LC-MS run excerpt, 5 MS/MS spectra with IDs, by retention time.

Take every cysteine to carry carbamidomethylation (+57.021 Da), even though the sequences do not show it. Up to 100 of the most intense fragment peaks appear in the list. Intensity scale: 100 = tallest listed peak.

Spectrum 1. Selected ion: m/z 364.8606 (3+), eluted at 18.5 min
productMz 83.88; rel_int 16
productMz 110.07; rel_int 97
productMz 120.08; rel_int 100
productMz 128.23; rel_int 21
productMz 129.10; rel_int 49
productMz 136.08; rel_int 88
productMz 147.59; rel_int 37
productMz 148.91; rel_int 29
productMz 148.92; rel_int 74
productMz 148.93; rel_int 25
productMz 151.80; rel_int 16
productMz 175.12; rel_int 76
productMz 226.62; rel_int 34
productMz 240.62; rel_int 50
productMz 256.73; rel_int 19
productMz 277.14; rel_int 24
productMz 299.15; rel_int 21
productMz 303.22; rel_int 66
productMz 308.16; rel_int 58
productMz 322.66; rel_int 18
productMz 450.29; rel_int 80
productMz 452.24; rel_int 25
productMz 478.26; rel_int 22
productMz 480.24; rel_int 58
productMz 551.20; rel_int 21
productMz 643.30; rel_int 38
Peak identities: 110.07 -> immonium H; 120.08 -> immonium F; 136.08 -> immonium Y; 147.59 -> b2^2+; 175.12 -> y1; 240.62 -> b4^2+; 277.14 -> b2-NH3; 303.22 -> y2; 450.29 -> y3; 452.24 -> a4; 478.26 -> y7^2+; 480.24 -> b4; 643.30 -> b5
Assignment: HRGEYFKR
Assignment confidence: 99%
Runners-up: none found
Modifications: none
Mass error: -2.3 ppm
Bond coverage: 6 of 7
Observed mass: 1091.560 Da

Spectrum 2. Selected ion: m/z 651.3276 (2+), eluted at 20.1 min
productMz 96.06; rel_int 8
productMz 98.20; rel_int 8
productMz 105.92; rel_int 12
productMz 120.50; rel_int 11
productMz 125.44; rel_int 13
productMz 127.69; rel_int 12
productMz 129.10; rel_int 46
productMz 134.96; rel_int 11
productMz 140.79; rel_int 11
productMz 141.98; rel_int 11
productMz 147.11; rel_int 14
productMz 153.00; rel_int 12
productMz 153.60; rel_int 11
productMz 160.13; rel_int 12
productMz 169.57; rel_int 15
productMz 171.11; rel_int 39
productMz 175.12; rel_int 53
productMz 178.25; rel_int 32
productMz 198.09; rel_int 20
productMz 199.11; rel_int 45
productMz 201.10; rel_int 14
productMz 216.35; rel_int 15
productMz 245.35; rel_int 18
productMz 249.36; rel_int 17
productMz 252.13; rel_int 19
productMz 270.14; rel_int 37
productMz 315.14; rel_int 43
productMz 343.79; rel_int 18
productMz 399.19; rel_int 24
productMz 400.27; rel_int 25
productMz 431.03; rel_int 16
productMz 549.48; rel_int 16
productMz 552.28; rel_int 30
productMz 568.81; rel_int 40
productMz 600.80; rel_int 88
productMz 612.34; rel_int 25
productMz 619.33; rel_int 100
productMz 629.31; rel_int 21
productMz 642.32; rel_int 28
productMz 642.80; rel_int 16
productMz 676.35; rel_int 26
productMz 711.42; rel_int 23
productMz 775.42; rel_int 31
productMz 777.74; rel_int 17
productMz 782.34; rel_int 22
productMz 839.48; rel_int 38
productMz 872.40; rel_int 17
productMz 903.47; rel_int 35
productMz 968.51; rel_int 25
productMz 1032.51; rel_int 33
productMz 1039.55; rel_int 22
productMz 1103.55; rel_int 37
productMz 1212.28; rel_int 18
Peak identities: 171.11 -> a2; 175.12 -> y1; 199.11 -> b2; 252.13 -> b3-H2O; 270.14 -> b3; 399.19 -> b4; 400.27 -> y3; 552.28 -> y9^2+; 568.81 -> y10-CH4SO^2+; 600.80 -> y10^2+; 612.34 -> y5-CH4SO; 619.33 -> parent-CH4SO^2+; 642.32 -> parent-H2O^2+; 676.35 -> y5; 711.42 -> y6-CH4SO; 775.42 -> y6; 839.48 -> y7-CH4SO; 903.47 -> y7; 968.51 -> y8-CH4SO; 1032.51 -> y8; 1039.55 -> y9-CH4SO; 1103.55 -> y9
Assignment: TPAEQVEM(ox)PKR
Assignment confidence: 99%
Runners-up: none found
Modifications: oxidation on M8
Mass error: -3.0 ppm
Bond coverage: 8 of 10
Observed mass: 1300.641 Da

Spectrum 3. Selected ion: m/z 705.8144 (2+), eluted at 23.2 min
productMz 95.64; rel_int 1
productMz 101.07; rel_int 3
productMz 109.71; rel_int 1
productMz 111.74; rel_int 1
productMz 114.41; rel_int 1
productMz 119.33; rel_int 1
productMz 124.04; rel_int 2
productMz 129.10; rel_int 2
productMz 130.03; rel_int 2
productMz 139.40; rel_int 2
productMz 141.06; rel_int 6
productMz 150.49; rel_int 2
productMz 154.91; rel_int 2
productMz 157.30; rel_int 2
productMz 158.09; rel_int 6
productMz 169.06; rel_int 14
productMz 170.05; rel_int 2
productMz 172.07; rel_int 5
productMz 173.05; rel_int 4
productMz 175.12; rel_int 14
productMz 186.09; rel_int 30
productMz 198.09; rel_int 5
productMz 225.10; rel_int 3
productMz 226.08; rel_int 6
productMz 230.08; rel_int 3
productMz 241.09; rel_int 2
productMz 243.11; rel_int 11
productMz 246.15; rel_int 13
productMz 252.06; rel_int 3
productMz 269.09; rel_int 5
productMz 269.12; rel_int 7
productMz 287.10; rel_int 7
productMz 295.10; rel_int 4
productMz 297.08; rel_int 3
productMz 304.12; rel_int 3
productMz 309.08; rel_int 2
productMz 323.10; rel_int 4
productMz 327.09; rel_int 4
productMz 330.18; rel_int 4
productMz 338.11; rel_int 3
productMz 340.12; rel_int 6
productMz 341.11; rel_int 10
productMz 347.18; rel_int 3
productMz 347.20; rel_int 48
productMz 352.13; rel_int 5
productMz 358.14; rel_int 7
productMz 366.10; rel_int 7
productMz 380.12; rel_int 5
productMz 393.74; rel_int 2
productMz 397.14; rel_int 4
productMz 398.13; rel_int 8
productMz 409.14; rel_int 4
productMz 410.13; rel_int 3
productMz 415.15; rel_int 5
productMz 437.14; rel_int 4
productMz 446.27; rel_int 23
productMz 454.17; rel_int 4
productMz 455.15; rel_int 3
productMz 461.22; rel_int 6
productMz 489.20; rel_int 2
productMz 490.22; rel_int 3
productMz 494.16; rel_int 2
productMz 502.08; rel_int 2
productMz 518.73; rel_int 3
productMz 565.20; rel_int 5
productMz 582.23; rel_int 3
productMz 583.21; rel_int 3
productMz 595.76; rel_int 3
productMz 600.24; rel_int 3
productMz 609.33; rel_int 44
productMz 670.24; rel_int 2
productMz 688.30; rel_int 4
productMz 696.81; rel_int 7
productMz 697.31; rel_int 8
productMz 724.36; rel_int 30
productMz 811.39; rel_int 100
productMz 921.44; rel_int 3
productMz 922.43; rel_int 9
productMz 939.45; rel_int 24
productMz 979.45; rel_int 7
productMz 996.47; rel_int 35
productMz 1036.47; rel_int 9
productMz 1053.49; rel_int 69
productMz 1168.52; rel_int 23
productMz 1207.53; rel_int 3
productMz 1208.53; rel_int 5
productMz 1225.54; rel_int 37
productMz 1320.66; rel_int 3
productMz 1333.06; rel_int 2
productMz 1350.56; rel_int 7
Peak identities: 101.07 -> immonium Q; 158.09 -> a2; 169.06 -> b2-NH3; 172.07 -> internal NG; 173.05 -> internal GD; 175.12 -> y1; 186.09 -> b2; 225.10 -> b3-H2O; 226.08 -> b3-NH3; 230.08 -> internal GDG; 243.11 -> b3; 246.15 -> y2; 287.10 -> internal NGD; 330.18 -> y3-NH3; 340.12 -> b4-H2O; 341.11 -> b4-NH3; 347.20 -> y3; 358.14 -> b4; 397.14 -> b5-H2O; 398.13 -> b5-NH3; 415.15 -> b5; 446.27 -> y4; 454.17 -> b6-H2O; 455.15 -> b6-NH3; 461.22 -> y8-H2O^2+; 490.22 -> y9-NH3^2+; 518.73 -> y10-NH3^2+; 582.23 -> b7-H2O; 583.21 -> b7-NH3; 600.24 -> b7; 609.33 -> y5; 670.24 -> b8-NH3; 696.81 -> parent-H2O^2+; 697.31 -> parent-NH3^2+; 724.36 -> y6; 811.39 -> y7; 921.44 -> y8-H2O; 922.43 -> y8-NH3; 939.45 -> y8; 979.45 -> y9-NH3; 996.47 -> y9; 1036.47 -> y10-NH3; 1053.49 -> y10; 1168.52 -> y11; 1207.53 -> y12-H2O; 1208.53 -> y12-H2O iso1; 1225.54 -> y12
Assignment: ANGDGGQSDYVTAR
Assignment confidence: 99%
Runners-up: none found
Modifications: none
Mass error: -2.0 ppm
Bond coverage: 12 of 13
Observed mass: 1409.614 Da

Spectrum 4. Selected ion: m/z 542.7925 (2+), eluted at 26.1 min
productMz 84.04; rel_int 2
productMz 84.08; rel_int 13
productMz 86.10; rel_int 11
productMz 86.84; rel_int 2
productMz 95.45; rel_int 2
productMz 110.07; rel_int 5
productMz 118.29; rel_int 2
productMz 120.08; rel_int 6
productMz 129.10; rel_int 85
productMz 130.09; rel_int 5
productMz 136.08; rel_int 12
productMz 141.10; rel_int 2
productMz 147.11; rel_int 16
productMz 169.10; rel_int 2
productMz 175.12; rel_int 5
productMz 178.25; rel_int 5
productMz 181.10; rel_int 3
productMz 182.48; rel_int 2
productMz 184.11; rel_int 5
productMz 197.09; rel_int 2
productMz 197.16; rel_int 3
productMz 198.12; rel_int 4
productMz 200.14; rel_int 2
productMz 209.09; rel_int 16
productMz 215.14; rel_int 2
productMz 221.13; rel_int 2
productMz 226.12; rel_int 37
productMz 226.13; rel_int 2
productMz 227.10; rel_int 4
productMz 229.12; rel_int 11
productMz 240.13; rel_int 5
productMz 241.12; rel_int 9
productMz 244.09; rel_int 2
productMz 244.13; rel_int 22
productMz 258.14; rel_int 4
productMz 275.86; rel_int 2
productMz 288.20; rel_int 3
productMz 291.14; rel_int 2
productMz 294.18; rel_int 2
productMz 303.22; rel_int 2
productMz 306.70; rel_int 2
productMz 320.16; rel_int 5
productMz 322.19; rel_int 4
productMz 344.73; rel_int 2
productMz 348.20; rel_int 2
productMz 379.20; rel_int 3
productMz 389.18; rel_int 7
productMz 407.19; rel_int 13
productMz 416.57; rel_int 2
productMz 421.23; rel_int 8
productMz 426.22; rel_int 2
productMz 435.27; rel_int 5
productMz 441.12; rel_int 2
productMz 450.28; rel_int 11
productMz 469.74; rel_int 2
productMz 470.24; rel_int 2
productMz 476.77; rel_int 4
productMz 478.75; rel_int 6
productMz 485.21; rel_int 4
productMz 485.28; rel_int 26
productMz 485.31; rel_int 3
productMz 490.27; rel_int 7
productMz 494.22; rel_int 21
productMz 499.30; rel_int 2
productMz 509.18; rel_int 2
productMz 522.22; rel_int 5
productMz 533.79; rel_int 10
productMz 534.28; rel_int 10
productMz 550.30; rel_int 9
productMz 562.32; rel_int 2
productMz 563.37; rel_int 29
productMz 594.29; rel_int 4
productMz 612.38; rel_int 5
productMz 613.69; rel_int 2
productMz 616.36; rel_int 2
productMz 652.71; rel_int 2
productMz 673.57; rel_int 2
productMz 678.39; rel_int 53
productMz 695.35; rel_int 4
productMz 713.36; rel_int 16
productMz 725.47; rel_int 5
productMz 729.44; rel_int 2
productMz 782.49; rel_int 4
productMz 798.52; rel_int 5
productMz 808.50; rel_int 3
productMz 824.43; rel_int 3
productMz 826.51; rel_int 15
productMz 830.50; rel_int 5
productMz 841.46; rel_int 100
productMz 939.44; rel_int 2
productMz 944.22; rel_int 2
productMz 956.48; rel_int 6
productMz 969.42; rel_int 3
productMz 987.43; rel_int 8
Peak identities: 84.08 -> immonium K-NH3; 86.10 -> immonium L/I; 120.08 -> immonium F; 129.10 -> y1-H2O; 130.09 -> y1-NH3; 136.08 -> immonium Y; 147.11 -> y1; 226.12 -> b2-H2O; 227.10 -> b2-NH3; 229.12 -> internal DI; 244.13 -> b2; 303.22 -> y2; 379.20 -> a3; 389.18 -> b3-H2O; 407.19 -> b3; 421.23 -> y6^2+; 450.28 -> y3; 469.74 -> b7^2+; 470.24 -> b7^2+ iso1; 476.77 -> y7-NH3^2+; 485.28 -> y7^2+; 522.22 -> b4; 533.79 -> parent-H2O^2+; 534.28 -> parent-NH3^2+; 563.37 -> y4; 678.39 -> y5; 824.43 -> y6-NH3; 841.46 -> y6
Assignment: DKYDIFRK
Assignment confidence: 99%
Runners-up: none found
Modifications: none
Mass error: -0.8 ppm
Bond coverage: 7 of 7
Observed mass: 1083.570 Da

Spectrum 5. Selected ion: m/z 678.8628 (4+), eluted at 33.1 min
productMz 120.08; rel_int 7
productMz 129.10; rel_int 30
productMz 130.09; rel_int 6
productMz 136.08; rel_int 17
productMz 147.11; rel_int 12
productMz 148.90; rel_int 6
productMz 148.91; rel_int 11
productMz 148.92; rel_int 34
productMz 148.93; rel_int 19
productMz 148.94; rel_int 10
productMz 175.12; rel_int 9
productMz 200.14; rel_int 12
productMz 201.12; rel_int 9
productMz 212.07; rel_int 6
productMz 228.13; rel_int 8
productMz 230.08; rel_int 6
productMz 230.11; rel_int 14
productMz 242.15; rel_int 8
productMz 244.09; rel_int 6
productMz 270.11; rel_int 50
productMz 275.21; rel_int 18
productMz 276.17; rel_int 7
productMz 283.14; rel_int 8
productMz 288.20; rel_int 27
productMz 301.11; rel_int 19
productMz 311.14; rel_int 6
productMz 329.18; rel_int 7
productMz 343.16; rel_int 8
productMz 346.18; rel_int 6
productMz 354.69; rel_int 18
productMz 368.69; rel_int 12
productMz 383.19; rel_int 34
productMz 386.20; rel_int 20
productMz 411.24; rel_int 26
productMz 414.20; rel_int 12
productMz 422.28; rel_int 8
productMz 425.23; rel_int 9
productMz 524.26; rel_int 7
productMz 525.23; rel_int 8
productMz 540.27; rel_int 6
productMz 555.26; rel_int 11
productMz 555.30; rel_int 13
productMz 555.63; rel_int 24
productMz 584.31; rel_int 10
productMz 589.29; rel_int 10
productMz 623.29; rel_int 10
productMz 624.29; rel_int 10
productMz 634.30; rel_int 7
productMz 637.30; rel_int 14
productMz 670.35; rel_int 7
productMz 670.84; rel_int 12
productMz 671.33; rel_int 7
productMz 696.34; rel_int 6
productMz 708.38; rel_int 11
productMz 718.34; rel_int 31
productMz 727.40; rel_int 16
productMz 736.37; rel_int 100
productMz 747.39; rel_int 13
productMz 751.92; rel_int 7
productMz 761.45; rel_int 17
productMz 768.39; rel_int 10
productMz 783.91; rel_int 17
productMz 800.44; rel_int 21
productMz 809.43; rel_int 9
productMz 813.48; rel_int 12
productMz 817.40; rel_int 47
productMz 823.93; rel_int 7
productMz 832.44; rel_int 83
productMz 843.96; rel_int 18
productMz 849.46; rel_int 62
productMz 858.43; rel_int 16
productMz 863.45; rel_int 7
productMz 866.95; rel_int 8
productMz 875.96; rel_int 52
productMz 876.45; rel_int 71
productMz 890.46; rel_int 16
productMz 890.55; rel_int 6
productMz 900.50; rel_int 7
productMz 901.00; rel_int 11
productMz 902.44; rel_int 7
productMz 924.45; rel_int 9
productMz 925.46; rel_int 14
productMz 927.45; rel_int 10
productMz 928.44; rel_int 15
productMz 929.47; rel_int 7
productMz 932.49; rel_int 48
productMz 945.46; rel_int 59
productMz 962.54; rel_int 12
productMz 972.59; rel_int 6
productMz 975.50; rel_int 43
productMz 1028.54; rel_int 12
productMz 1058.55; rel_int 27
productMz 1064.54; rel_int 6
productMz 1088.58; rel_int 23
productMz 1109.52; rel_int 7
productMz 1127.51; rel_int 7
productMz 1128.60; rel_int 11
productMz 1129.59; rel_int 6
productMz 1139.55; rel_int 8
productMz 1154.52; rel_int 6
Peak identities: 120.08 -> immonium F; 129.10 -> y1-H2O; 130.09 -> y1-NH3; 147.11 -> y1; 200.14 -> a2; 228.13 -> b2; 275.21 -> y2; 329.18 -> internal QSI; 368.69 -> b7^2+; 422.28 -> y3; 425.23 -> b8^2+; 555.30 -> y14^3+; 555.63 -> y14^3+ iso1; 584.31 -> y15^3+; 637.30 -> b6; 708.38 -> a7; 736.37 -> b7; 751.92 -> y13-CH4SO^2+; 761.45 -> y6; 783.91 -> y13^2+; 800.44 -> y14-CH4SO^2+; 823.93 -> y14-NH3^2+; 832.44 -> y14^2+; 843.96 -> y15-CH4SO^2+; 849.46 -> b8; 866.95 -> y15-H2O^2+; 875.96 -> y15^2+; 900.50 -> y16-CH4SO^2+; 901.00 -> y16-CH4SO^2+ iso1; 932.49 -> y16^2+; 962.54 -> b9; 972.59 -> y8-CH4SO
Assignment: INSHANVIISPSDQSIM(ox)KPEIFKK
Assignment confidence: 90%
Runners-up: none found
Modifications: oxidation on M17
Mass error: -3.5 ppm
Bond coverage: 11 of 23
Observed mass: 2711.422 Da

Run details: Sample origin: Prevotella intermedia ATCC 25611 = DSM 20706. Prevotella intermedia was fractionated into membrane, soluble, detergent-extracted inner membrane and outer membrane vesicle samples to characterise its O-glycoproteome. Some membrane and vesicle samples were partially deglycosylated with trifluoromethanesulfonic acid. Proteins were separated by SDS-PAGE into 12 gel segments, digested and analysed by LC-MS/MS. Conditions of this sample: strain: ATCC 25611. Cleavage enzyme: trypsin. Acquisition instrument: Orbitrap Fusion Lumos.